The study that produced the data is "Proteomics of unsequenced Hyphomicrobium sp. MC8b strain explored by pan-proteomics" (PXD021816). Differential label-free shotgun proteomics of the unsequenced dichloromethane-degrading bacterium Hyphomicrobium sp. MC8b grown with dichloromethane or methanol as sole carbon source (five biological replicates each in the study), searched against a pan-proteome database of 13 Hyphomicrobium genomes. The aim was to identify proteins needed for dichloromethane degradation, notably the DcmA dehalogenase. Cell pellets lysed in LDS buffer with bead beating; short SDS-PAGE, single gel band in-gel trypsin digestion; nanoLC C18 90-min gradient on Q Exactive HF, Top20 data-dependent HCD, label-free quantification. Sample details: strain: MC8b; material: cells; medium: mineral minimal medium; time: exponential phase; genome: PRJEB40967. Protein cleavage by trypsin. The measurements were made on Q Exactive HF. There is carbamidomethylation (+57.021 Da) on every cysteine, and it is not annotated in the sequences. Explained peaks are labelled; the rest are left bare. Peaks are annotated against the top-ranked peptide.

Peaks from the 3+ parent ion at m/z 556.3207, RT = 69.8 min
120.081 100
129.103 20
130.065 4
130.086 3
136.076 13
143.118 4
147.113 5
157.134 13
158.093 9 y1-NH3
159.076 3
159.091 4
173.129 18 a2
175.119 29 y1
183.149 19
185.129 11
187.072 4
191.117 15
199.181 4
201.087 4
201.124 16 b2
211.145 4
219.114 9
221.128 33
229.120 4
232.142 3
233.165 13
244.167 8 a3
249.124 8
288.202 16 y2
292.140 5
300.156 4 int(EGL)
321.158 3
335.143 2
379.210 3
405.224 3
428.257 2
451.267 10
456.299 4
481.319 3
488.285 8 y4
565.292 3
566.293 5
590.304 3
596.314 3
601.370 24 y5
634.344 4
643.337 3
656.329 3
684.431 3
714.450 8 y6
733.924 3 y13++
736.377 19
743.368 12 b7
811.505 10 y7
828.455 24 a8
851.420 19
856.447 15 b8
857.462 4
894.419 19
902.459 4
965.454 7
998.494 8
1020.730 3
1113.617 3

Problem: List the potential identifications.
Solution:
1) SIAEREGLPILAEIR	confident, 99%

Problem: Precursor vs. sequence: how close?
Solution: Compared with the calculated m/z (556.3211), the error amounts to -0.7 ppm.

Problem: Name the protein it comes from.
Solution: Beta-ketothiolase (SAMN04488557_3008, A0A1I7NR35, Hyphomicrobium facile), residues 264 to 278.

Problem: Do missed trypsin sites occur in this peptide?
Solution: The sequence shows 1: after R5.

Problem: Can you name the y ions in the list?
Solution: y1, y2, y4, y5, y6, y7 and y13.